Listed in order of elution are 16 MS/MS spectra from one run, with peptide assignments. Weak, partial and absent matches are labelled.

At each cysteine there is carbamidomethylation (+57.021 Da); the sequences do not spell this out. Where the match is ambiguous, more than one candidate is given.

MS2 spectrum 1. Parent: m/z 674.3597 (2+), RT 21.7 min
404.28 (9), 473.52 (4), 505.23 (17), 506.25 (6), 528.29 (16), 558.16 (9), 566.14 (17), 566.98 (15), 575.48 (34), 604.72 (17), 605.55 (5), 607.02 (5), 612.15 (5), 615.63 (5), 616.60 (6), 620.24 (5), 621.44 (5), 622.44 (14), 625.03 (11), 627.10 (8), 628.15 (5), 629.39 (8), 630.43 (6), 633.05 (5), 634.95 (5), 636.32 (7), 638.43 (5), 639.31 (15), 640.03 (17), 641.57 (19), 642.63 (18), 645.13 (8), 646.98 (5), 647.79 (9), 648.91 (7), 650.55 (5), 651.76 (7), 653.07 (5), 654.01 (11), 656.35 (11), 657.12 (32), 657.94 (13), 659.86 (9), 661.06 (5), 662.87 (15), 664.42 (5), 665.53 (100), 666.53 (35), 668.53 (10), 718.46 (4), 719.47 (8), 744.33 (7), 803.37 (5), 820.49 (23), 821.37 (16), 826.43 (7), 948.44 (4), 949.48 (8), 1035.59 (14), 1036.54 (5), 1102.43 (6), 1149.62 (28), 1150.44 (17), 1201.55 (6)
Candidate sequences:
  VVNSQTDVTGTVK, 99%
PTMs: none
Precursor mass error: +0.5 ppm
Peak annotations:
mz,ion
404.28,y4+
505.23,y5+
506.25,y5+ 13C
528.29,b5+
575.48,y11++
625.03,y12++
629.39,b6+
665.53,prec-H2O++
719.47,y7+
744.33,b7+
803.37,y8-NH3+
820.49,y8+
826.43,b8-NH3+
948.44,y9+
1035.59,y10+
1036.54,y10+ 13C
1102.43,b11+
1149.62,y11+
1150.44,y11+ 13C
1201.55,b12+

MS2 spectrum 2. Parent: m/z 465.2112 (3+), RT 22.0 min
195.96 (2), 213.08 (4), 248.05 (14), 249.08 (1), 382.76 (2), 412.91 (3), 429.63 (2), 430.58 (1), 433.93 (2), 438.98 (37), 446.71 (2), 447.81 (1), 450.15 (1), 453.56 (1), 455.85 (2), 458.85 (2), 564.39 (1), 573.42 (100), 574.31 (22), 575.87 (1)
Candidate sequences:
  SCPACGATYHIR via the M+1 peak, 50%
Peak annotations:
mz,ion
213.08,y3++
248.05,b2+
382.76,y10+++
573.42,y10++

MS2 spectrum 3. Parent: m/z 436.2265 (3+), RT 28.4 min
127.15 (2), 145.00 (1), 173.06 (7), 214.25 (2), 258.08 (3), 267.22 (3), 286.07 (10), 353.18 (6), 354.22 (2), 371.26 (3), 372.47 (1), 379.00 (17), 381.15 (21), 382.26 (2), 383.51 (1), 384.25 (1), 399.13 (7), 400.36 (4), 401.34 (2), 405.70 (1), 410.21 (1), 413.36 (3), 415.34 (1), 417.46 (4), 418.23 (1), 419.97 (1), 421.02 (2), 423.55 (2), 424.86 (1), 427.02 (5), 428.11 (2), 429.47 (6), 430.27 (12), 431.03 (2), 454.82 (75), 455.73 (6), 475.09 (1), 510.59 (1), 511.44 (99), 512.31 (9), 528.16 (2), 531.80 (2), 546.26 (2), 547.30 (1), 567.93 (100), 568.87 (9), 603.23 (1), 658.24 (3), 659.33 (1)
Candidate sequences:
  GDILFIN[+0.9840]DRDK, 95%
PTMs: deamidation on N7
Precursor mass error: +0.9 ppm
Peak annotations:
mz,ion
173.06,b2+
258.08,a3+
267.22,y4++
286.07,b3+
379.00,y9+++ or b7-H2O++
381.15,y6++ or b4-H2O+
399.13,b4+
430.27,prec-H2O+++
454.82,y7++
511.44,y8++
567.93,y9++

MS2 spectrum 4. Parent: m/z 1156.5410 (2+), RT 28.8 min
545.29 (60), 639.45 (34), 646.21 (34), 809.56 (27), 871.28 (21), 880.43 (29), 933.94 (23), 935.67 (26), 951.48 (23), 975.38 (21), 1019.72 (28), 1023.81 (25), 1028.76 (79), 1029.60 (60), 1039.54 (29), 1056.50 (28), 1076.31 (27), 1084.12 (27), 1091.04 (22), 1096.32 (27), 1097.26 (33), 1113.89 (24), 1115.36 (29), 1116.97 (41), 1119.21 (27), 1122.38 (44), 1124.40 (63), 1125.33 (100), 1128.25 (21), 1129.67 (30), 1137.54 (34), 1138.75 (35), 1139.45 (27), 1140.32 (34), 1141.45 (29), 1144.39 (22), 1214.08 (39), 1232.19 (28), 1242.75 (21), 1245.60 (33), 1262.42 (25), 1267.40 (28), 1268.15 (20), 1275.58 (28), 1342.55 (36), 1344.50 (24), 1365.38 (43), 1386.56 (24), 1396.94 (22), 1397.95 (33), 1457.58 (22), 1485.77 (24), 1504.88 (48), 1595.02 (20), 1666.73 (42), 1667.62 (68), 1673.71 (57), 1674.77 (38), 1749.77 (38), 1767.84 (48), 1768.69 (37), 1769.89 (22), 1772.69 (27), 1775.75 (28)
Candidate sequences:
  GAQPSVVSEGNFTSAAYTPN[+0.9840]GEK, 90%
PTMs: deamidation on N20
Precursor mass error: +3.0 ppm
Peak annotations:
mz,ion
545.29,y5+
639.45,b7+
646.21,y6+
809.56,y7+
880.43,y8+
951.48,y9+
1028.76,y20++
1119.21,y22-H2O++
1128.25,y22++
1139.45,y11+
1457.58,y14+
1485.77,b16-H2O+
1666.73,b17+
1673.71,y16+
1674.77,y16+ 13C
1749.77,b18-H2O+
1767.84,b18+
1768.69,b18+ 13C
1772.69,y17+

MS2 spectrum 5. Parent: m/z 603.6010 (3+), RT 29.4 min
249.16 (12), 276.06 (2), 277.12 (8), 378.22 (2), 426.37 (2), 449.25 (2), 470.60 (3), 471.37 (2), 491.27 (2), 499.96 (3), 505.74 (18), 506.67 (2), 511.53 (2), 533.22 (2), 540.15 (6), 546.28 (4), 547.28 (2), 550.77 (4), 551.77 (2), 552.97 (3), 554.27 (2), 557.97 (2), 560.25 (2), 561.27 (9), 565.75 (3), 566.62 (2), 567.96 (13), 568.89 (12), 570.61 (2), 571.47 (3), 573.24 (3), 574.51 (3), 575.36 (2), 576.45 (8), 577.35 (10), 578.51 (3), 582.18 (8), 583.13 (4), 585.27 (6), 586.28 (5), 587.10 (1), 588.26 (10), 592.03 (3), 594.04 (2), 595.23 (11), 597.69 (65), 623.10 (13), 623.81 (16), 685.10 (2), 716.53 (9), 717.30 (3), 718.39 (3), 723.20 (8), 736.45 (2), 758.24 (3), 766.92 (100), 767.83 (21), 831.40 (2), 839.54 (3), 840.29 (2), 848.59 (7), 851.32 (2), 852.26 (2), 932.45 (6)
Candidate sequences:
  LYTWPHCPFCN[+0.9840]NAK, 50%
  LYTWPHCPFCNN[+0.9840]AK, 40%
Localization is not certain.
Peak annotations under the best match:
mz,ion
249.16,a2+
277.12,b2+
378.22,b3+
426.37,y7++
546.28,b4-H2O+
547.28,b4-H2O+ 13C
597.69,prec-H2O+++
623.10,y10++
716.53,y11++
766.92,y12++
848.59,y13++
851.32,y7+
852.26,y7+ 13C

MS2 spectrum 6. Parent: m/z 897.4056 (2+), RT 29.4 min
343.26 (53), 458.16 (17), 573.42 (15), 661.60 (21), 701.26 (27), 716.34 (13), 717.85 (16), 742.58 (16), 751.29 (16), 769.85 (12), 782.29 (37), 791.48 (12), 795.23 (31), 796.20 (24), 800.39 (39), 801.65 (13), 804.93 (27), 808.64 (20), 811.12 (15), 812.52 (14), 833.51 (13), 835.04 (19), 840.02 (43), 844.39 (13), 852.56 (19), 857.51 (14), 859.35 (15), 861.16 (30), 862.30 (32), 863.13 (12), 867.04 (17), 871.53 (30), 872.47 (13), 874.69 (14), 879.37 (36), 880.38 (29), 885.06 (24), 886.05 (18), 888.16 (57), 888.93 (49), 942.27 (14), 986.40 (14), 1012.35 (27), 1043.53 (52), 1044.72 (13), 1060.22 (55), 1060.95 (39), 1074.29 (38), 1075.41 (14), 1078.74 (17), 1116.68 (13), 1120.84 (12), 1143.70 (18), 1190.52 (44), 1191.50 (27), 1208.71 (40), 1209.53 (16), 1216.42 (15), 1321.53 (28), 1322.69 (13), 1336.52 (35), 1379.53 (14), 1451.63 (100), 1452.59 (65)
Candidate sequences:
  N[+0.9840]DEIMFGADVKDDPAR, 99%
PTMs: deamidation on N1
Precursor mass error: +1.6 ppm
Peak annotations:
mz,ion
343.26,y3+
458.16,y4+
661.60,y12++
701.26,y6+
751.29,b6+
782.29,y14++
800.39,y7+
840.02,y15++
862.30,b8-NH3+
863.13,b8-NH3+ 13C
879.37,b8+
888.16,prec-H2O++
986.40,y9+
1043.53,y10+
1044.72,y10+ 13C
1190.52,y11+
1191.50,y11+ 13C
1321.53,y12+
1322.69,y12+ 13C
1336.52,b12+
1451.63,b13+
1452.59,b13+ 13C

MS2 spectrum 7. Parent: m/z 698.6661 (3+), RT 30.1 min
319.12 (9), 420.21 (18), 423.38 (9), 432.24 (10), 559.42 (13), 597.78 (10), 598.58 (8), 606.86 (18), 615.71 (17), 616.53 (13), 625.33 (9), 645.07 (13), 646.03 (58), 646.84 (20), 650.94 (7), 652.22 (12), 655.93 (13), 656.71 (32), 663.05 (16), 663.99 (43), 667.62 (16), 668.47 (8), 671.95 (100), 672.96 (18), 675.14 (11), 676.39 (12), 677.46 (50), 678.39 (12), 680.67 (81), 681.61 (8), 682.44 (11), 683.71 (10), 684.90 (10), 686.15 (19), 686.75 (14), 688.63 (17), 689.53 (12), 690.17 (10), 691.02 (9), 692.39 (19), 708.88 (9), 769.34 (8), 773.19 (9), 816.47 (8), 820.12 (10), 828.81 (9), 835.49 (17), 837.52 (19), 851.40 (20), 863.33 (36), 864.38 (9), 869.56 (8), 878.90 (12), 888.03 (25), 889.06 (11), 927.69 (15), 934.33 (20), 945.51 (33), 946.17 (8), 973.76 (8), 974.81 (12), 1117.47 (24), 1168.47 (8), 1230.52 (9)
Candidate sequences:
  LAHYTTTAEEIWEQTDGK via the M+1 peak, 90%
PTMs: none
Peak annotations:
mz,ion
319.12,y3+
420.21,y4+
432.24,y7++
559.42,b10++
606.86,b11-H2O++
615.71,b11++
677.46,y6+
678.39,y6+ 13C
692.39,prec-H2O+++
708.88,b12++
837.52,b14++
863.33,y7+
864.38,y7+ 13C
878.90,b15-H2O++
888.03,b15++
945.51,b16++
973.76,b17++
1117.47,b10+
1230.52,b11+

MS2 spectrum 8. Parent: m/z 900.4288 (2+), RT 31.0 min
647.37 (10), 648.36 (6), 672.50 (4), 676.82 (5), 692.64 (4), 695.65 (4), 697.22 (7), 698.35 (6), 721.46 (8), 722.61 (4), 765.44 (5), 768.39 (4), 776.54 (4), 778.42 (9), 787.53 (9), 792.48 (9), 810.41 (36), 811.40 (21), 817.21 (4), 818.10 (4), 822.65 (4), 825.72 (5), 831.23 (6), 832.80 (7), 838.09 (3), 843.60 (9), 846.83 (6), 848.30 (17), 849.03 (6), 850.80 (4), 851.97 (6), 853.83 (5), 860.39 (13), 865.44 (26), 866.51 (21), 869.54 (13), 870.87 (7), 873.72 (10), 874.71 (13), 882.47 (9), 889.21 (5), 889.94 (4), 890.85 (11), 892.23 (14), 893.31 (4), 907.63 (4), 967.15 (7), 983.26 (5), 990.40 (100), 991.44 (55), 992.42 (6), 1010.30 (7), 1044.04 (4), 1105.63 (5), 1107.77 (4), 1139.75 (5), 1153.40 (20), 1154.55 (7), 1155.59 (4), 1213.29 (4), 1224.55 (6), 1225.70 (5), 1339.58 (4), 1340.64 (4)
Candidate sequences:
  ILAYDAYPN[+0.9840]GSVADMAK, 95%
PTMs: deamidation on N9
Precursor mass error: -0.9 ppm
Peak annotations:
mz,ion
647.37,b6+
721.46,y7+
722.61,y7+ 13C
778.42,y8+
787.53,y15++
792.48,b7-H2O+
810.41,b7+
811.40,b7+ 13C
907.63,b8+
990.40,y10+
991.44,y10+ 13C
1153.40,y11+
1154.55,y11+ 13C
1224.55,y12+
1225.70,y12+ 13C
1339.58,y13+
1340.64,y13+ 13C

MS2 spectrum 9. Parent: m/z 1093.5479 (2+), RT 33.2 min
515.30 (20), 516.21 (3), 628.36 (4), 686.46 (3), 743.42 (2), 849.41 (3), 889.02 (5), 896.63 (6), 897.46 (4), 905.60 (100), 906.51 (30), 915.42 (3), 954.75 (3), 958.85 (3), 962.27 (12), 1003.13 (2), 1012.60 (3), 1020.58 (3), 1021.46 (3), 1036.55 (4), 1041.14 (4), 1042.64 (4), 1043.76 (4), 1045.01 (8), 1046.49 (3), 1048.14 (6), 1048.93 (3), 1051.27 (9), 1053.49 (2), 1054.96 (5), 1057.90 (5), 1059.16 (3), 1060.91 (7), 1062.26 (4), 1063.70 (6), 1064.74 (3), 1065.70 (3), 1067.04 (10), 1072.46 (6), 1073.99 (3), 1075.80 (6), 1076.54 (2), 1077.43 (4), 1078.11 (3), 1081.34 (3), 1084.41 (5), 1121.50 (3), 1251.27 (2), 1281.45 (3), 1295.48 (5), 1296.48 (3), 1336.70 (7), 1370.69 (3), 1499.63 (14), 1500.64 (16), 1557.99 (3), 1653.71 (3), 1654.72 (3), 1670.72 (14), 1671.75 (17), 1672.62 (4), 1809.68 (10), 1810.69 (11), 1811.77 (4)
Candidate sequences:
  YVIPNVYNTTDYNIPVGDK via the M+1 peak, 95%
PTMs: none
Peak annotations:
mz,ion
515.30,y5+
516.21,y5+ 13C
628.36,y6+
686.46,b6+
849.41,b7+
905.60,y8+ or y16++
962.27,y17++
1020.58,y9+
1036.55,a9+
1046.49,b9-H2O+
1121.50,y10+
1336.70,y12+
1499.63,y13+
1500.64,y13+ 13C
1653.71,b14-NH3+
1654.72,b14-NH3+ 13C
1670.72,b14+
1671.75,b14+ 13C
1809.68,y16+
1810.69,y16+ 13C

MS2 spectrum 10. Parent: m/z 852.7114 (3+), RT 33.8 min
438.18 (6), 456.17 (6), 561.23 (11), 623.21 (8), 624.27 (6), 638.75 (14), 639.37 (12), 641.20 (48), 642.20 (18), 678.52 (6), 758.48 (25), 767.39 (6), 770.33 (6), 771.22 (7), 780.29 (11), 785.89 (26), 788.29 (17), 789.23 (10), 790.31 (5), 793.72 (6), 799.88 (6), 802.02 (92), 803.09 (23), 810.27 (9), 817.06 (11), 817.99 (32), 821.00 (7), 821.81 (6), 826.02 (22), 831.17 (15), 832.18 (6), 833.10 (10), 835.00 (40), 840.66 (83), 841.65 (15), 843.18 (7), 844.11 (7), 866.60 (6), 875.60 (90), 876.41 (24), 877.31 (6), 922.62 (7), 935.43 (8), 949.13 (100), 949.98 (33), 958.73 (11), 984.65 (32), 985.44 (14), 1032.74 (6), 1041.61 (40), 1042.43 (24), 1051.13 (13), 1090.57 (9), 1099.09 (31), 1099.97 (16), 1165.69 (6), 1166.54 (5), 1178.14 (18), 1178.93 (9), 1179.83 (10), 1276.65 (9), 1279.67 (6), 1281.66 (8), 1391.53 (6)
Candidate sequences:
  EAGTDNAFFSCDNWHTLELAEK via the M+1 peak, 90%
PTMs: only the fixed ones
Peak annotations:
mz,ion
456.17,b5-H2O+
641.20,b7-H2O+
642.20,b7-H2O+ 13C
678.52,y11++
758.48,y12++
785.89,y20+++
788.29,b8-H2O+
789.23,b8-H2O+ 13C
802.02,y13++
875.60,y14++
922.62,y8-H2O+
935.43,b9-H2O+
949.13,y15++
984.65,y16++
1041.61,y17++
1099.09,y18++
1178.14,y20++

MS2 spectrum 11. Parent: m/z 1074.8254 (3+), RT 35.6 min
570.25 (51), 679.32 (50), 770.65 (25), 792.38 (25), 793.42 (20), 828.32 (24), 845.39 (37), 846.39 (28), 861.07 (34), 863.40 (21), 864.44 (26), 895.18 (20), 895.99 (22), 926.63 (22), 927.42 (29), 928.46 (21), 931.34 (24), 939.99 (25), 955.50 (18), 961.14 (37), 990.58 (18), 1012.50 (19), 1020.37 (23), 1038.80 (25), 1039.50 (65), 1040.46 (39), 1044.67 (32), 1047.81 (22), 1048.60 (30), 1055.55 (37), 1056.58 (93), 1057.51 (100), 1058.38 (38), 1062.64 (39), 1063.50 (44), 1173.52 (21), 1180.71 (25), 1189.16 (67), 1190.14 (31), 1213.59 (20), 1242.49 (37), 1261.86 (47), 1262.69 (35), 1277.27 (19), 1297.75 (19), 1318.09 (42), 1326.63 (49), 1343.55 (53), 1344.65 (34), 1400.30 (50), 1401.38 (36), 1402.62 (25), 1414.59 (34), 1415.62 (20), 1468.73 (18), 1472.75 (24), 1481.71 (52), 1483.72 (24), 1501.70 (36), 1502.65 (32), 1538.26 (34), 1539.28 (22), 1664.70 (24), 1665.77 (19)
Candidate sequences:
  QHMLDGYPELQNMYSATDDNTQVFYLK via the M+1 peak, 98%
PTMs: none
Peak annotations:
mz,ion
570.25,y4+
828.32,b7-NH3+
845.39,b7+
861.07,b14++
931.34,b16-NH3++ or b16-H2O++
939.99,b16++
955.50,y16++
990.58,b17++
1012.50,y8+
1038.80,b18-H2O++
1047.81,b18++
1189.16,y20++
1242.49,y10+
1277.27,b22++
1326.63,b23++
1343.55,y11+
1344.65,y11+ 13C
1400.30,b24++
1414.59,y12+
1415.62,y12+ 13C
1472.75,b25-H2O++
1481.71,b25++
1501.70,y13+
1502.65,y13+ 13C
1538.26,b26++
1664.70,y14+
1665.77,y14+ 13C

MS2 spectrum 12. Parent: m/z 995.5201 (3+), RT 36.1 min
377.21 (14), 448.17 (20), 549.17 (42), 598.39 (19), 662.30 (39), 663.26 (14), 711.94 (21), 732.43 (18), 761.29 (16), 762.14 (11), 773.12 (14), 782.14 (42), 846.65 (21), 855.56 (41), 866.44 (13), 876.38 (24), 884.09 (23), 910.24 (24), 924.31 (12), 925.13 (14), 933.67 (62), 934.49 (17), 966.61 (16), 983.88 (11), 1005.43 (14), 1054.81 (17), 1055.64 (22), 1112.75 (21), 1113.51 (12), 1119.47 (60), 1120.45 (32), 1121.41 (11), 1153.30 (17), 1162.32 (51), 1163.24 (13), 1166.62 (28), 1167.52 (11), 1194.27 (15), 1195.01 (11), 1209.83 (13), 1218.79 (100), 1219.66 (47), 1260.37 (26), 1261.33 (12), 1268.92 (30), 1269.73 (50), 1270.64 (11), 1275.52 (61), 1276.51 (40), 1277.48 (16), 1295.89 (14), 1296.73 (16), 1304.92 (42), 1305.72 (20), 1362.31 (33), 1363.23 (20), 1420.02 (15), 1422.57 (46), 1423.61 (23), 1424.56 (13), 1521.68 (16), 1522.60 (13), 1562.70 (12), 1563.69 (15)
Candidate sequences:
  KVVISAPAGN[+0.9840]DLPTVVFGVNEDVLTADDK, 90%
PTMs: deamidation on N10
Precursor mass error: -0.2 ppm
Peak annotations:
mz,ion
377.21,y3+
448.17,y4+
549.17,y5+
598.39,b6+
662.30,y6+
663.26,y6+ 13C
711.94,y13++
732.43,b15++
761.29,y7+ or y14++
773.12,b16-H2O++
782.14,b16++
846.65,b17-H2O++
855.56,b17++
876.38,y8+
884.09,b18++
910.24,y17++
933.67,b19++
966.61,y18++
1005.43,y9+
1112.75,b22++
1119.47,y10+
1120.45,y10+ 13C
1153.30,b23-H2O++
1162.32,b23++
1166.62,b12+
1167.52,b12+ 13C
1194.27,y23++
1209.83,b24-H2O++
1218.79,b24++
1260.37,b25-H2O++
1268.92,b25++
1275.52,y12+
1276.51,y12+ 13C
1295.89,b26-H2O++
1304.92,b26++
1362.31,b27++
1422.57,y13+
1423.61,y13+ 13C
1521.68,y14+
1522.60,y14+ 13C
1562.70,b16+
1563.69,b16+ 13C

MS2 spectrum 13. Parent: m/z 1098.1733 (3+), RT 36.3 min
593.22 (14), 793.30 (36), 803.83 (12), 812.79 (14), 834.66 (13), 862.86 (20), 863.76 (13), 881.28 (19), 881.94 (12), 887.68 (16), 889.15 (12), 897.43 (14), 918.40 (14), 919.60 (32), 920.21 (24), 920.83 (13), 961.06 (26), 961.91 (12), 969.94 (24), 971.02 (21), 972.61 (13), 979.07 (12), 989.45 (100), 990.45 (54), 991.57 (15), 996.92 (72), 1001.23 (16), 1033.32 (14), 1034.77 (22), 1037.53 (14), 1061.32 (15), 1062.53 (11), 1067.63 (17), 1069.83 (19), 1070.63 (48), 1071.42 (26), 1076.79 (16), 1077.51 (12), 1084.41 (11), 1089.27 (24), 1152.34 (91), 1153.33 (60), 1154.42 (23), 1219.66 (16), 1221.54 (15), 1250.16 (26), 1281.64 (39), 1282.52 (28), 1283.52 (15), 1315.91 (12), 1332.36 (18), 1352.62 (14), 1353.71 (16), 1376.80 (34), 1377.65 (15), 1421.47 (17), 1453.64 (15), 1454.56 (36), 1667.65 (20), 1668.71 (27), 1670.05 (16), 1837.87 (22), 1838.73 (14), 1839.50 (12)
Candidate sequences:
  YIVENEGLDGEAMM[+15.9949]VGITAEYPVSLSDDTR via the M+2 peak, 55%
  YIVENEGLDGEAM[+15.9949]MVGITAEYPVSLSDDTR via the M+2 peak, 30%
  YIVEN[+0.9840]EGLDGEAM[+15.9949]MVGITAEYPVSLSDDTR via the M+1 peak, 5%
Peak annotations under the best match:
mz,ion
593.22,y5+
793.30,y7+
812.79,y15++
834.66,b15++
862.86,b16++
918.40,b8+
919.60,b17++
961.06,b18-H2O++
969.94,b18++
989.45,y9+
990.45,y9+ 13C
1001.23,y18++
1033.32,b9+
1069.83,b20++
1152.34,y10+
1153.33,y10+ 13C
1219.66,b11+
1281.64,y11+
1282.52,y11+ 13C
1352.62,y12+
1421.47,b13+
1453.64,y13+
1667.65,b15+
1837.87,b17+
1838.73,b17+ 13C

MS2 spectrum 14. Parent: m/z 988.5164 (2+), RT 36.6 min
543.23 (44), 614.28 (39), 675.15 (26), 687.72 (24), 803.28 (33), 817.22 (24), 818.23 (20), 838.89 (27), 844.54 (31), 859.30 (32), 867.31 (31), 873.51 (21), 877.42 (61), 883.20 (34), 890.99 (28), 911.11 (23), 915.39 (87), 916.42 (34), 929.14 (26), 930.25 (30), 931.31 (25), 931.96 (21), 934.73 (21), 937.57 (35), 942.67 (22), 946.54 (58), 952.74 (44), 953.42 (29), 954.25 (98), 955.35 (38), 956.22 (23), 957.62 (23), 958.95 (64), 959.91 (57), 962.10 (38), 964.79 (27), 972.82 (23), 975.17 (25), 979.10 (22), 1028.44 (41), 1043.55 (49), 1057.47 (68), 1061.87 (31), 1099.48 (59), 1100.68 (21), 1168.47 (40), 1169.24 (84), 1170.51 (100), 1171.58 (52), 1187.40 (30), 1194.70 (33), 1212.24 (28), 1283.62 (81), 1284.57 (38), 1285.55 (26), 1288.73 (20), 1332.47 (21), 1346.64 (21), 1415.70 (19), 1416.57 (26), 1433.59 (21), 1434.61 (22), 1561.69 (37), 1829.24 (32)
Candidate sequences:
  ETLAN[+0.9840]YLAAIAETAPEAVK, 95%
PTMs: deamidation on N5
Precursor mass error: +1.6 ppm
Peak annotations:
mz,ion
543.23,y5+
614.28,y6+
675.15,b6-H2O+
844.54,y8+
859.30,b8-H2O+
873.51,y17++
877.42,b8+
915.39,y9+
916.42,y9+ 13C
1028.44,y10+
1099.48,y11+
1170.51,y12+
1171.58,y12+ 13C
1283.62,y13+
1284.57,y13+ 13C
1415.70,b14-H2O+
1416.57,b14-NH3+
1433.59,b14+
1434.61,b14+ 13C
1561.69,y15+

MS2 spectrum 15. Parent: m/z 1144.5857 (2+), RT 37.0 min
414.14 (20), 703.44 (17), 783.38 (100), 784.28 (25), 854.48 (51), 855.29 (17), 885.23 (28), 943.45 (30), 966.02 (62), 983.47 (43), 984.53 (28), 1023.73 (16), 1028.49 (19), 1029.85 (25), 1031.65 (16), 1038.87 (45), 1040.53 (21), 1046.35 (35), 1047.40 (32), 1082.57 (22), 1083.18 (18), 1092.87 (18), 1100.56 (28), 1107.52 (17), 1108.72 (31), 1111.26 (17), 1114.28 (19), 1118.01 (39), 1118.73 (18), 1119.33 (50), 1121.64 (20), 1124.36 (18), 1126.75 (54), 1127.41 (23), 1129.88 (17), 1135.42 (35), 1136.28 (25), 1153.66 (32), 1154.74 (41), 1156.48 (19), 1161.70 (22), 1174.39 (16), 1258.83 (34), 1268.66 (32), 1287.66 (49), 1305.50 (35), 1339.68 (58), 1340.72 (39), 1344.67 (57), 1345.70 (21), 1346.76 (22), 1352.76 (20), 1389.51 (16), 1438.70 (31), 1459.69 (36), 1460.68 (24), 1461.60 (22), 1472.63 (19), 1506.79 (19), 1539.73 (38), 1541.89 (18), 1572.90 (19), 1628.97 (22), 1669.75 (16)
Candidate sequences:
  LLDEN[+0.9840]YTVADAVEAPDAILVR, 90%
PTMs: deamidation on N5
Precursor mass error: -0.7 ppm
Peak annotations:
mz,ion
783.38,y7+
784.28,y7+ 13C
854.48,y8+
855.29,y8+ 13C
983.47,y9+
984.53,y9+ 13C
1031.65,y19++
1082.57,y10+
1153.66,y11+
1268.66,y12+
1305.50,b12+
1339.68,y13+
1340.72,y13+ 13C
1438.70,y14+
1539.73,y15+

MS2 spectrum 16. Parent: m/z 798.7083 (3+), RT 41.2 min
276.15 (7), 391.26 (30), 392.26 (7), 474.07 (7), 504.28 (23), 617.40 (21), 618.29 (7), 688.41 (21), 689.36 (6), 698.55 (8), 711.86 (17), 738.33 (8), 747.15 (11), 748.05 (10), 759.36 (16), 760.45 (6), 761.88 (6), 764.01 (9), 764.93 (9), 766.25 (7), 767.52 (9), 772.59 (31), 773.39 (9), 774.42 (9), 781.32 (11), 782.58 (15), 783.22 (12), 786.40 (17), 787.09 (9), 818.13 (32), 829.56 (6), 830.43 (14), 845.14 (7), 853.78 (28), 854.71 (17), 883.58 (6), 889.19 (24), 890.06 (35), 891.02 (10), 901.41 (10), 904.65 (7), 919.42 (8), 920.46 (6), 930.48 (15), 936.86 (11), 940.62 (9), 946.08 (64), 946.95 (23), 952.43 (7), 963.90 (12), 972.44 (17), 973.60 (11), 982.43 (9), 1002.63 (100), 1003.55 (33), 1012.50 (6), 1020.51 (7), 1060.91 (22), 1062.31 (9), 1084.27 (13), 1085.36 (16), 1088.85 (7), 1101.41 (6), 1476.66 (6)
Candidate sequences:
  EDWGTGEN[+0.9840]AFSNIAAAAALLDEK, 75%
  EDWGTGENAFSN[+0.9840]IAAAAALLDEK, 15%
Localization is not certain.
Peak annotations under the best match:
mz,ion
276.15,y2+
391.26,y3+
392.26,y3+ 13C
504.28,y4+
617.40,y5+
618.29,y5+ 13C
688.41,y6+
689.36,y6+ 13C
711.86,b13++
738.33,b14-H2O++
747.15,b14++ or a7+
759.36,y7+
760.45,y7+ 13C
783.22,b15++
818.13,b16++
830.43,y8+
853.78,b17++
883.58,y9-H2O+
889.19,b18++
901.41,y9+
936.86,b19-H2O++
946.08,b19++
972.44,y10+
973.60,y10+ 13C
982.43,y20++
1002.63,b20++
1085.36,y11+
1476.66,b14-NH3+

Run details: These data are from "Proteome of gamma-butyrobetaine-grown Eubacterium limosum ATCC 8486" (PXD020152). Source species: Eubacterium limosum. Sample details: strain: ATCC 8486; genome: CP019962.1; material: cells; treatment: gamma-butyrobetaine as growth substrate; dose: 50 mM; medium: defined anaerobic low salt medium. Protein digestion was performed with trypsin. Spectrometer: Orbitrap Fusion. Low-resolution MS/MS; allow 0.5 m/z on fragment masses.